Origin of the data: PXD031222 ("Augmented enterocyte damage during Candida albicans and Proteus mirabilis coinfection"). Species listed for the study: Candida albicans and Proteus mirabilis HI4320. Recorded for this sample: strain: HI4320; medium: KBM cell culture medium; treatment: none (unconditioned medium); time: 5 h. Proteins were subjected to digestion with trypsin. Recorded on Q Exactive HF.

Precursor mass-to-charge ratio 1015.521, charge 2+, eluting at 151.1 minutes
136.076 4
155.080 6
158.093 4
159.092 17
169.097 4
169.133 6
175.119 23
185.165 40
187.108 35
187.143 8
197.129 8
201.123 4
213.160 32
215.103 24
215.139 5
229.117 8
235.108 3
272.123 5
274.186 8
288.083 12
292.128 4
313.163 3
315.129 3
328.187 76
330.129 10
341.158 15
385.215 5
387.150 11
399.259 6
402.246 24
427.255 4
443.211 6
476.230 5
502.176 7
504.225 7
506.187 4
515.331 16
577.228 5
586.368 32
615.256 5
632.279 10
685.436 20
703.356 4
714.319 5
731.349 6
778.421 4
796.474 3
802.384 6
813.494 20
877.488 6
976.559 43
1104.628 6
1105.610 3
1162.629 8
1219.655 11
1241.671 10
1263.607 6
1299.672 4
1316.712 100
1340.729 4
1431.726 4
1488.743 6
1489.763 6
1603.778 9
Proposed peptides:
* VLDVDGDPGWYQVAIQVR - confident, 99%
Modified residues: none | Formula: C92H140N24O28 | Calculated monoisotopic mass: 2029.0269 Da | Backbone bonds with an ion: 16 of 17 | Stretches of unproven order: V1-L2
Fragment ions:
* 175.119 = y_1
* 274.186 = y_2
* 402.246 = y_3
* 515.331 = y_4
* 586.368 = y_5
* 685.436 = y_6
* 813.494 = y_7
* 976.559 = y_8
* 1162.629 = y_9
* 1219.655 = y_10
* 1316.712 = y_11
* 1431.726 = y_12
* 1488.743 = y_13
* 1603.778 = y_14
* 802.384 = y_14++
* 213.160 = b_2
* 328.187 = b_3
* 427.255 = b_4
* 714.319 = b_7
* 158.093 = y_1-NH3
* 385.215 = y_3-NH3
* 796.474 = y_7-NH3
* 1299.672 = y_11-NH3
* 185.165 = a_2
* 399.259 = a_4
* 155.080 = int. PG
* 187.108 = int. DV-CO
* 201.123 = int. LD-CO
* 215.103 = int. DV
* 229.117 = int. LD
* 272.123 = int. VDG
* 288.083 = int. DGD
* 292.128 = int. YQ
* 330.129 = int. DVD
* 341.158 = int. PGW
* 387.150 = int. DVDG
* 443.211 = int. LDVD
* 504.225 = int. PGWY
* 632.279 = int. PGWYQ
* 731.349 = int. PGWYQV
* 136.076 = imm. Y
* 159.092 = imm. W